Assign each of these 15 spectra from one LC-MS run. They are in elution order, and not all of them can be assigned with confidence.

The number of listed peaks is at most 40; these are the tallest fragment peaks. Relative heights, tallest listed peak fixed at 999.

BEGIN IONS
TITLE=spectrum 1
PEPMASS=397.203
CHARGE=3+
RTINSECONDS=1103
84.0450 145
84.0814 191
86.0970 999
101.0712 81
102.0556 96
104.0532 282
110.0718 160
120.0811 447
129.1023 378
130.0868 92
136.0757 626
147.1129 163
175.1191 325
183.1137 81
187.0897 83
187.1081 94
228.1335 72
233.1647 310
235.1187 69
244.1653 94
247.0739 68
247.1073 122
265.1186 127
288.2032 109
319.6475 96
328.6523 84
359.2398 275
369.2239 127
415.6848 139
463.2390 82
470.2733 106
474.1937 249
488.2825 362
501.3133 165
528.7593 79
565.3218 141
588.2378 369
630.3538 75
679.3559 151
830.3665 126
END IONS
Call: RSDDNIEALR with an M+1 precursor - very high
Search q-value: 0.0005
Residues whose order the peaks leave open: R1-D4
Peak identities: 175.1191 = y1, 288.2032 = y2, 359.2398 = y3, 488.2825 = y4, 474.1937 = b4, 588.2378 = b5, 830.3665 = b7, 415.6848 = b7^2+, 470.2733 = y4-18, 84.0450 = imm. E-18, 86.0970 = imm. L/I, 102.0556 = imm. E

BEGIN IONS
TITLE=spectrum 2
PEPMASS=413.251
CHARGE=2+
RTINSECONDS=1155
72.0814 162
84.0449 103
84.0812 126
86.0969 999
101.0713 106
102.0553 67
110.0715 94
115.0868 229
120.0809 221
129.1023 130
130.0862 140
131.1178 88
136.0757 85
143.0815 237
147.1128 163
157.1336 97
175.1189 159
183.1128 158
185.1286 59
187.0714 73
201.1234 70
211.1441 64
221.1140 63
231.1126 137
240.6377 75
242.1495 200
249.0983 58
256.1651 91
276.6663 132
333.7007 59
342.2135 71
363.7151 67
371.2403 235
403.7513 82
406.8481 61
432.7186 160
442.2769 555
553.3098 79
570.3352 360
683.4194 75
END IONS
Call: AALQAPVR - very high
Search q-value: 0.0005
Peptide ends: one end was not made by the enzyme
Residues whose order the peaks leave open: P6-V7
Peak identities: 175.1189 = y1, 371.2403 = y3, 442.2769 = y4, 570.3352 = y5, 683.4194 = y6, 342.2135 = y6^2+, 143.0815 = b2, 256.1651 = b3, 553.3098 = y5-17, 333.7007 = y6-17^2+, 115.0868 = a2, 157.1336 = AL-28 internal, 185.1286 = AL internal, 242.1495 = LQ internal, 72.0814 = imm. V, 84.0449 = imm. Q-17, 86.0969 = imm. L/I, 101.0713 = imm. Q

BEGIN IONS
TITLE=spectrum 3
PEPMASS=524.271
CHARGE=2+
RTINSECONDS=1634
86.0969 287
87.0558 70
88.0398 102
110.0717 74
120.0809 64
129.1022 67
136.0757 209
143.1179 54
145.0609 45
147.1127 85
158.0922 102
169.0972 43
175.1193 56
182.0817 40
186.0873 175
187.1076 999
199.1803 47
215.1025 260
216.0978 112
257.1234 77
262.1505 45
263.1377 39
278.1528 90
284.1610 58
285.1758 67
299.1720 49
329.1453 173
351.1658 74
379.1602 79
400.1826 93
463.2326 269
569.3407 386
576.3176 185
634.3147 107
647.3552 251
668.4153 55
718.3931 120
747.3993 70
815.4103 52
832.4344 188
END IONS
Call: DVNAAIGQMK with an M+1 precursor - very high
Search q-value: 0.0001
Residues whose order the peaks leave open: D1-V2, G7-Q8
Peak identities: 147.1127 = y1, 278.1528 = y2, 463.2326 = y4, 576.3176 = y5, 647.3552 = y6, 718.3931 = y7, 832.4344 = y8, 215.1025 = b2, 329.1453 = b3, 400.1826 = b4, 129.1022 = y1-18, 815.4103 = y8-17, 88.0398 = a1, 187.1076 = a2, 158.0922 = NA-28 internal, 186.0873 = NA internal, 257.1234 = NAA internal, 299.1720 = IGQ internal, 86.0969 = imm. L/I, 87.0558 = imm. N

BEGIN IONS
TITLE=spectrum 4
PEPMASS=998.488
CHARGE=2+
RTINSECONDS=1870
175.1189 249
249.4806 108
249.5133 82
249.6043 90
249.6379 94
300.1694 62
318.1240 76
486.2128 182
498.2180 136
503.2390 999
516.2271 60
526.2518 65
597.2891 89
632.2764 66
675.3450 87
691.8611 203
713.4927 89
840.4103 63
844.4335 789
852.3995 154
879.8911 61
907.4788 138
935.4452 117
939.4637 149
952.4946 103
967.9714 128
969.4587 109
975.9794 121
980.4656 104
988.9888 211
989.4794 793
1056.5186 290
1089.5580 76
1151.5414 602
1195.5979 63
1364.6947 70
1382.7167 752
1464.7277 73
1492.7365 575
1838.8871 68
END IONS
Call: LWNTMHRPDLVEPAC[+57.0215]R with an M+1 precursor - high
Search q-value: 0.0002
Residues whose order the peaks leave open: L1-W2, N3-M5, H6-R7, P8-D9, L10-V11, P13-C15
Peak identities: 175.1189 = y1, 503.2390 = y4, 632.2764 = y5, 844.4335 = y7, 1056.5186 = y9, 675.3450 = y11^2+, 300.1694 = b2, 939.4637 = b7, 1151.5414 = b9, 1492.7365 = b12, 318.1240 = y2-17, 486.2128 = y4-17, 1195.5979 = y10-17, 988.9888 = precursor-18^2+, 989.4794 = precursor-17^2+, 526.2518 = TMHR internal

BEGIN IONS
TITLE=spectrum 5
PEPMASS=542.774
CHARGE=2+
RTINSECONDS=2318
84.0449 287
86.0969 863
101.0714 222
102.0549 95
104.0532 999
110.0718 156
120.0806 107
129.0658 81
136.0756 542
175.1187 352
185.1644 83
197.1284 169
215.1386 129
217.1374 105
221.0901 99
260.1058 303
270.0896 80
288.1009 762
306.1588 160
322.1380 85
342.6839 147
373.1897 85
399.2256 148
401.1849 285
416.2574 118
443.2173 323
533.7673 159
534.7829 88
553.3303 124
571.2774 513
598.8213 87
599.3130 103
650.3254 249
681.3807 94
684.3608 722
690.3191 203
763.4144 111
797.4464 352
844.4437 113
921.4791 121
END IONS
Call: [+27.9949]-QMLLQHMR - high
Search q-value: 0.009
Residues whose order the peaks leave open: Q1-M2
Peak identities: 175.1187 = y1, 306.1588 = y2, 443.2173 = y3, 571.2774 = y4, 684.3608 = y5, 342.6839 = y5^2+, 797.4464 = y6, 399.2256 = y6^2+, 288.1009 = b2, 401.1849 = b3, 270.0896 = b2-18, 129.0658 = a1, 260.1058 = a2, 373.1897 = a3, 533.7673 = precursor-18^2+, 84.0449 = imm. Q-17, 86.0969 = imm. L/I, 101.0714 = imm. Q, 104.0532 = imm. M, 110.0718 = imm. H

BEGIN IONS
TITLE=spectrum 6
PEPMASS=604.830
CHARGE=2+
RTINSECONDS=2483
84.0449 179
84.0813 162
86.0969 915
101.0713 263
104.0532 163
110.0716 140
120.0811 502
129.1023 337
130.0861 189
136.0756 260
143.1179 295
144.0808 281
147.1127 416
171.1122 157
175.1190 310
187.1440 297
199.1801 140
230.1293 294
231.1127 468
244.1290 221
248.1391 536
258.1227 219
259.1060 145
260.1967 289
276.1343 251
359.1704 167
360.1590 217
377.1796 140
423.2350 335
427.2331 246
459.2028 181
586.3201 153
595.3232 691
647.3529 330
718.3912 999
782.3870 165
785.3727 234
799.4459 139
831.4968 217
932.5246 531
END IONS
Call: QFTIAC[+57.0215]QVLK with an M+1 precursor - very high
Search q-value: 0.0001
Residues whose order the peaks leave open: Q1-F2, C6-V8
Peak identities: 147.1127 = y1, 260.1967 = y2, 647.3529 = y5, 718.3912 = y6, 932.5246 = y8, 276.1343 = b2, 377.1796 = b3, 129.1023 = y1-18, 130.0861 = y1-17, 258.1227 = b2-18, 259.1060 = b2-17, 359.1704 = b3-18, 360.1590 = b3-17, 101.0713 = a1, 248.1391 = a2, 595.3232 = precursor-18^2+, 459.2028 = AC[+57.0215]QV internal, 84.0449 = imm. Q-17, 84.0813 = imm. K-17, 86.0969 = imm. L/I, 120.0811 = imm. F

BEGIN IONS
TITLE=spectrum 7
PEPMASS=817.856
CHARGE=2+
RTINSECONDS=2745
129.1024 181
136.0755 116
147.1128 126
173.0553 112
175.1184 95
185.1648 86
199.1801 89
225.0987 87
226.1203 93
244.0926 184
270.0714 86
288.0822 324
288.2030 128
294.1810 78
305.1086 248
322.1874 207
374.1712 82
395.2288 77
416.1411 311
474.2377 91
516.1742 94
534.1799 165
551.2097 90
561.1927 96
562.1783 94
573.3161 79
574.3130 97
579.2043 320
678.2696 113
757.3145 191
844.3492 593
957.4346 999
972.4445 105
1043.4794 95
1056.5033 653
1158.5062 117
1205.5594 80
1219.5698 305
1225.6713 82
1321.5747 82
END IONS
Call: DGDQYVLSSC[+57.0215]S[+27.9949]TFK - low; alternatively DGDQYVLSS[+27.9949]C[+57.0215]STFK - low
Same sequence; the site is what is uncertain.
Peak identities, taking the likeliest candidate: 147.1128 = y1, 294.1810 = y2, 395.2288 = y3, 757.3145 = y6, 844.3492 = y7, 957.4346 = y8, 1056.5033 = y9, 1219.5698 = y10, 173.0553 = b2, 288.0822 = b3, 416.1411 = b4, 579.2043 = b5, 678.2696 = b6, 129.1024 = y1-18, 270.0714 = b3-18, 561.1927 = b5-18, 562.1783 = b5-17, 551.2097 = a5, 244.0926 = DQ internal, 136.0755 = imm. Y

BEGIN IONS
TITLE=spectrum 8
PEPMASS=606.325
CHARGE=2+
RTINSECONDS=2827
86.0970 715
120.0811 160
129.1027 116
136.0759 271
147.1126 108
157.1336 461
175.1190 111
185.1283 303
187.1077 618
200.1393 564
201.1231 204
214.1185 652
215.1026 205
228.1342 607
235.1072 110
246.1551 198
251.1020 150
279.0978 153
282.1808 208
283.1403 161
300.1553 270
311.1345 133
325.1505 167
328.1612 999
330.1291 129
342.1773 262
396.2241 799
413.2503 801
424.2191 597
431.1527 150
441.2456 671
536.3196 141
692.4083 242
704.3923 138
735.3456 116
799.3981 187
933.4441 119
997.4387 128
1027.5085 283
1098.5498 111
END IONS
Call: LADIENFYVK - moderate
Peak identities: 147.1126 = y1, 799.3981 = y6, 1027.5085 = y8, 1098.5498 = y9, 185.1283 = b2, 300.1553 = b3, 129.1027 = y1-18, 157.1336 = a2, 86.0970 = imm. L/I, 120.0811 = imm. F, 136.0759 = imm. Y

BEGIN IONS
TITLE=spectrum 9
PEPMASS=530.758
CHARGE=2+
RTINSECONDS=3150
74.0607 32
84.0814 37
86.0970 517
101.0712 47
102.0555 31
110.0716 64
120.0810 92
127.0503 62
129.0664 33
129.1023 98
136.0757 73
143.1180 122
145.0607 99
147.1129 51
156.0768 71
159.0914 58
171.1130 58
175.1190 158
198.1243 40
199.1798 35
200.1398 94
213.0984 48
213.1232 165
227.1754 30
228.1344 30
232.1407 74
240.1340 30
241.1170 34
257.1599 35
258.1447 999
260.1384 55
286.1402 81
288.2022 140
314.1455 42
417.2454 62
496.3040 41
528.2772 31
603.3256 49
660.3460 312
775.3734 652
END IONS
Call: [+57.0215]-DIDGWEIR - moderate
Peak identities: 175.1190 = y1, 288.2022 = y2, 417.2454 = y3, 603.3256 = y4, 660.3460 = y5, 775.3734 = y6, 286.1402 = b2, 145.0607 = a1, 258.1447 = a2, 86.0970 = imm. L/I, 102.0555 = imm. E, 159.0914 = imm. W

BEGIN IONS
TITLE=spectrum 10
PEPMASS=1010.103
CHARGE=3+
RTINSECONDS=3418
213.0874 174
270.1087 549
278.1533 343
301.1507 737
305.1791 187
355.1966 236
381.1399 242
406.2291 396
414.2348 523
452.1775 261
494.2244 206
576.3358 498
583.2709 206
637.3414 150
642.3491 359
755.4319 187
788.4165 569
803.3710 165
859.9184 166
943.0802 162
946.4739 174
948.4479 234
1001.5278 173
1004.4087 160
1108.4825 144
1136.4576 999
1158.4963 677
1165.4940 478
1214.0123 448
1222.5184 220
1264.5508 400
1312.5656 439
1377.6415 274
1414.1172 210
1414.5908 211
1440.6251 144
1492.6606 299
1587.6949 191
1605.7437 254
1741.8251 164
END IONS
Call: AEGPDLQGC[+57.0215]LC[+57.0215]HTFQFGC[+57.0215]C[+57.0215]PDGITSAK with an M+2 precursor - high
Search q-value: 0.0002
Residues whose order the peaks leave open: A1-L6, G8-T13, P20-D21, G22-I23, S25-K27
Peak identities: 305.1791 = y3, 406.2291 = y4, 576.3358 = y6, 788.4165 = y8, 948.4479 = y9, 1108.4825 = y10, 1165.4940 = y11, 1312.5656 = y12, 1440.6251 = y13, 1587.6949 = y14, 1158.4963 = y20^2+, 1222.5184 = y21^2+, 583.2709 = b6, 1214.0123 = y21-17^2+, 452.1775 = b5-18, 213.0874 = PD internal, 270.1087 = GPD internal

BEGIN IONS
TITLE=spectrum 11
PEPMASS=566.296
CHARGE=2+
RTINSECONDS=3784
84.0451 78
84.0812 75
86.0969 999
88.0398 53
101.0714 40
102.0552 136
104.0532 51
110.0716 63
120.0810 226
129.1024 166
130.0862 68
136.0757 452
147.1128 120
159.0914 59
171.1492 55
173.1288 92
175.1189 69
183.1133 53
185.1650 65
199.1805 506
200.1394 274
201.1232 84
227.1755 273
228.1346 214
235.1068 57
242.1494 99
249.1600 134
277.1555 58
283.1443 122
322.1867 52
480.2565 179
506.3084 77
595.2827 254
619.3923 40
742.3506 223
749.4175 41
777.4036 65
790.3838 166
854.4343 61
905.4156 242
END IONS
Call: LLYFN[+0.9840]FTGR - moderate; alternatively LIYFN[+0.9840]FTGR - very low
Leucine and isoleucine cannot be told apart here.
Peak identities, taking the likeliest candidate: 175.1189 = y1, 480.2565 = y4, 595.2827 = y5, 742.3506 = y6, 905.4156 = y7, 227.1755 = b2, 199.1805 = a2, 249.1600 = LY-28 internal, 277.1555 = LY internal, 86.0969 = imm. L/I, 120.0810 = imm. F, 136.0757 = imm. Y

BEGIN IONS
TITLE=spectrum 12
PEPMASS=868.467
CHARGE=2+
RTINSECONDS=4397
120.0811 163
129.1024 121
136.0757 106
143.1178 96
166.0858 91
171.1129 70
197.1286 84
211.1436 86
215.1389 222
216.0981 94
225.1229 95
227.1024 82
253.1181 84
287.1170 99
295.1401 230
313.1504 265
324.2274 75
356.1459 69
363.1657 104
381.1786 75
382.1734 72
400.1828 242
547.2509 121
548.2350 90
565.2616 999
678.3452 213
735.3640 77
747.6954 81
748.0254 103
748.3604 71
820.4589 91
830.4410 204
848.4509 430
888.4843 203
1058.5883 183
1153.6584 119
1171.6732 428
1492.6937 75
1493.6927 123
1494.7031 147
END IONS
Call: KFTDVGSIPILPSQSF - high
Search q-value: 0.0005
Peptide ends: one end was not made by the enzyme
Residues whose order the peaks leave open: K1-S7, P9-I10, P12-S13
Peak identities: 166.0858 = y1, 253.1181 = y2, 381.1786 = y3, 565.2616 = y5, 678.3452 = y6, 888.4843 = y8, 735.3640 = b7, 848.4509 = b8, 1058.5883 = b10, 1171.6732 = b11, 363.1657 = y3-18, 547.2509 = y5-18, 548.2350 = y5-17, 830.4410 = b8-18, 1153.6584 = b11-18, 820.4589 = a8, 211.1436 = IP internal, 216.0981 = SQ internal, 295.1401 = PSQ-18 internal, 313.1504 = PSQ internal, 324.2274 = IPI internal, 400.1828 = PSQS internal, 120.0811 = imm. F

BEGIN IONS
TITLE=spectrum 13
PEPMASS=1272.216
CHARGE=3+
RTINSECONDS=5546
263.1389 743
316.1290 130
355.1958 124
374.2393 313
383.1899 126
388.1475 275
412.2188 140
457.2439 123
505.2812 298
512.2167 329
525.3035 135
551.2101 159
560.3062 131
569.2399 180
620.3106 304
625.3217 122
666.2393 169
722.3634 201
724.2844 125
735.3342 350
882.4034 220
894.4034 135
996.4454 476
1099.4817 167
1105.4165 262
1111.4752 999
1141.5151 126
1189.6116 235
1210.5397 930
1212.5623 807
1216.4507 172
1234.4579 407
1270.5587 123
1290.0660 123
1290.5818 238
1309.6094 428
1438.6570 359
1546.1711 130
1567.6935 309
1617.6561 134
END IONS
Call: DSQGYDGPPGMEPDGIIESNWEEVVDNFDDMNLK with an M+2 precursor - moderate; alternatively DSQGYDGPPGMEPDGIIESN[+0.9840]WEEVVDNFDDMNLK with an M+1 precursor - very low
Either deamidation, or the instrument picked a heavier isotope.
Peak identities, taking the likeliest candidate: 374.2393 = y3, 505.2812 = y4, 620.3106 = y5, 735.3342 = y6, 882.4034 = y7, 996.4454 = y8, 1111.4752 = y9, 1210.5397 = y10, 1309.6094 = y11, 1438.6570 = y12, 1567.6935 = y13, 388.1475 = b4, 551.2101 = b5, 666.2393 = b6, 1105.4165 = b11, 1234.4579 = b12, 1216.4507 = b12-18, 316.1290 = WE internal, 383.1899 = PDGI internal, 512.2167 = PPGME internal, 625.3217 = PDGIIE internal

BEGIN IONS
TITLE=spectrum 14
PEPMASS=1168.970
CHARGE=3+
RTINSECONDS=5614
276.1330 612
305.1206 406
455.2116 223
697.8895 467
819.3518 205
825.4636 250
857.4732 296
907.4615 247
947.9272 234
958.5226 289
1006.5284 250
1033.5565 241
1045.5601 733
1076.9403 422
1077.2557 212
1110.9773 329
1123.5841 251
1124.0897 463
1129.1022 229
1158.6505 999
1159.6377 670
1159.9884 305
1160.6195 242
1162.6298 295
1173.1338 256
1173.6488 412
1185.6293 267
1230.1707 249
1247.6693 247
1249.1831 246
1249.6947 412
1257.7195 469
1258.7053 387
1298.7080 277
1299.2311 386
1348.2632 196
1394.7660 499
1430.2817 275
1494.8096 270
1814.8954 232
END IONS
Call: FQLQQYVVKLSQ[+0.9840]YIDALAHVLSTGQGVILDR with an M+1 precursor - high
Residues whose order the peaks leave open: F1-Q2, L3-Q5, Y6-V7, S11-D15, A16-A18, G24-V27, I28-R31
Peak identities: 857.4732 = y8, 958.5226 = y9, 1045.5601 = y10, 1158.6505 = y11, 1257.7195 = y12, 1394.7660 = y13, 697.8895 = y13^2+, 825.4636 = y16^2+, 1129.1022 = y21^2+, 1185.6293 = y22^2+, 1249.6947 = y23^2+, 1299.2311 = y24^2+, 1430.2817 = y26^2+, 276.1330 = b2, 907.4615 = b7, 1006.5284 = b8, 1124.0897 = b19^2+, 1173.6488 = b20^2+, 1230.1707 = b21^2+, 1494.8096 = b27^2+, 1162.6298 = precursor-18^3+

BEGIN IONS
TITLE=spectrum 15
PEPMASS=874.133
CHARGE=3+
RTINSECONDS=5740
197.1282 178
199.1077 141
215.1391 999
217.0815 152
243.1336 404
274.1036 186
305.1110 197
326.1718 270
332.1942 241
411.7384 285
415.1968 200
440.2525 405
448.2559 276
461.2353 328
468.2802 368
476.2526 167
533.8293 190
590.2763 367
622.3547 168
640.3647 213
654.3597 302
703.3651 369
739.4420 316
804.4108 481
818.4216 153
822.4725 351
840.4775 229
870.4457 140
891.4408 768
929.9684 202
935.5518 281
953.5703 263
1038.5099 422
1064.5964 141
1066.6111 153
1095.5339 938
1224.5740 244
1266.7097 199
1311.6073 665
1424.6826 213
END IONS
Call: EIPTLQSLVTLLSEGFSTLEENAK with an M+1 precursor - very high
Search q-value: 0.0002
Residues whose order the peaks leave open: E1-I2, P3-L11, N22-K24
Peak identities: 332.1942 = y3, 461.2353 = y4, 590.2763 = y5, 703.3651 = y6, 804.4108 = y7, 891.4408 = y8, 1038.5099 = y9, 1095.5339 = y10, 1224.5740 = y11, 1311.6073 = y12, 1424.6826 = y13, 243.1336 = b2, 1064.5964 = b10-18, 215.1391 = a2, 199.1077 = PT internal, 217.0815 = SE internal, 274.1036 = SEG internal, 440.2525 = PTLQ internal, 640.3647 = PTLQSL internal

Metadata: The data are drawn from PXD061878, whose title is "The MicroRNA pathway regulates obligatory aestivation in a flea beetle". The sample derives from Psylliodes chrysocephalus. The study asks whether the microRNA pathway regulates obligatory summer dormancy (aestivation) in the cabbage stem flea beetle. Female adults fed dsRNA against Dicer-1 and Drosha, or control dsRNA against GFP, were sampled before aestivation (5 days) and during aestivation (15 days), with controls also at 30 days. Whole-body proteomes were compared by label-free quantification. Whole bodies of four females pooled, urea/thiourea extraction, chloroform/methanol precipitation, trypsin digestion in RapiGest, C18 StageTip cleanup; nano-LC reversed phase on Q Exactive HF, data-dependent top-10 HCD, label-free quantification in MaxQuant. Recorded for this sample: material: whole body, adult females (pool of 4). Proteins were proteolysed with trypsin. Peptide fragmentation: HCD.